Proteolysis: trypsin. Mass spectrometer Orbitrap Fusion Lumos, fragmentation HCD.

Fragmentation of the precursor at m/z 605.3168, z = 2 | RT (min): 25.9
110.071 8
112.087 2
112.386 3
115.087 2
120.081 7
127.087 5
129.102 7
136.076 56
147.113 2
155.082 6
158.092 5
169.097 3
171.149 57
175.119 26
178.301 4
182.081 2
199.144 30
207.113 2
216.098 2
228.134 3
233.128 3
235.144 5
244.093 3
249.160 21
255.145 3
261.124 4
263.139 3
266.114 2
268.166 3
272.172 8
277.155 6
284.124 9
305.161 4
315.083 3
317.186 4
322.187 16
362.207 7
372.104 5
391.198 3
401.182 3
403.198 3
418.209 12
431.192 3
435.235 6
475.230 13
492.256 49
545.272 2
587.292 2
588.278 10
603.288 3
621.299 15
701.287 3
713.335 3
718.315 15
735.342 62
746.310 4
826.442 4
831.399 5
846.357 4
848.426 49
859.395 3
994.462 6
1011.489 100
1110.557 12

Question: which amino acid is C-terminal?
R = arginine.

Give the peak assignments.
175.119 [y1 +R], 435.235 [y3 +PY], 492.256 [y4 +G], 621.299 [y5 +E], 735.342 [y6 +N], 848.426 [y7 +L], 1011.489 [y8 +Y], 1110.557 [y9 +V], 199.144 [b2 +VV], 362.207 [b3 +Y], 158.092 [y1-NH3], 418.209 [y3-NH3], 475.230 [y4-NH3], 603.288 [y5-H2O], 718.315 [y6-NH3], 831.399 [y7-NH3], 994.462 [y8-NH3], 171.149 [a2], 127.087 [int(GP-CO)], 155.082 [int(GP)], 216.098 [int(NE-CO)], 228.134 [int(LN)], 233.128 [int(PY-CO)], 235.144 [int(VY-CO)], 244.093 [int(NE)], 249.160 [int(YL-CO)], 261.124 [int(PY)], 263.139 [int(VY)], 266.114 [int(EGP-H2O)], 277.155 [int(YL)], 284.124 [int(EGP)], 391.198 [int(YLN)], 112.087 [imm(R-NH3)], 136.076 [imm(Y)]

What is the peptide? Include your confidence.
1. VVYLNEGPYR (prob. 98%)

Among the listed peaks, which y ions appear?
y1, y3, y4, y5, y6, y7, y8 and y9.

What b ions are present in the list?
b2 and b3.

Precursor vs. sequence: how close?
The expected m/z is 605.3168, making the error +0.1 ppm.

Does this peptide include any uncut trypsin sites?
No missed sites.